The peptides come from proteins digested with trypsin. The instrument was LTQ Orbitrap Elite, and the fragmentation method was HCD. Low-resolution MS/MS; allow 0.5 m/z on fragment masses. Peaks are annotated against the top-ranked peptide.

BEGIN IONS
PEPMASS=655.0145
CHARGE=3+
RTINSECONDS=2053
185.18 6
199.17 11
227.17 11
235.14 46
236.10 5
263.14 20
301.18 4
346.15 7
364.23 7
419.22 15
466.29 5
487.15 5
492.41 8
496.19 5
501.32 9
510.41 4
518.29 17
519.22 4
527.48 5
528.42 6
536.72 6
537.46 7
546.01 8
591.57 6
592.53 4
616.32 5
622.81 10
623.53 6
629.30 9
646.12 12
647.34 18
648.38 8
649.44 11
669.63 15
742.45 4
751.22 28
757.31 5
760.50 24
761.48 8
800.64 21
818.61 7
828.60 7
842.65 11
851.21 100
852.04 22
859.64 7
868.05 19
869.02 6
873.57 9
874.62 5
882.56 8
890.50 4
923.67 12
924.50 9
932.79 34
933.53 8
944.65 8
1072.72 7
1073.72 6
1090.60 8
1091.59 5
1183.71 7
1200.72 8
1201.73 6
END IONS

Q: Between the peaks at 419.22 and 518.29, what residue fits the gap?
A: Gap of 99.07 observed, consistent with residue mass 99.07 for valine (V).

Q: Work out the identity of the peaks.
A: y4 = 419.22; y5 = 518.29; y6 = 647.34; y7 = 760.50; y8 = 873.57; y9 = 944.65; y10 = 1072.72; y11 = 1200.72; y12^2 = 669.63; y13^2 = 751.22; y14^2 = 800.64; y15^2 = 851.21; y16^2 = 932.79; b2 = 263.14; b3 = 364.23; b8^2 = 510.41; b9 = 1090.60; b9^2 = 546.01; y6-18 = 629.30; y16-18^2 = 923.67; b3-18 = 346.15; a2 = 235.14; y5+i = 519.22; y6+i = 648.38; y7+i = 761.48; y8+i = 874.62; y10+i = 1073.72; b9+i = 1091.59; y11+i = 1201.73

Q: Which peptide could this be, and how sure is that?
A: VYTVYHQQALLEVGNTK
Posterior probability: 0.99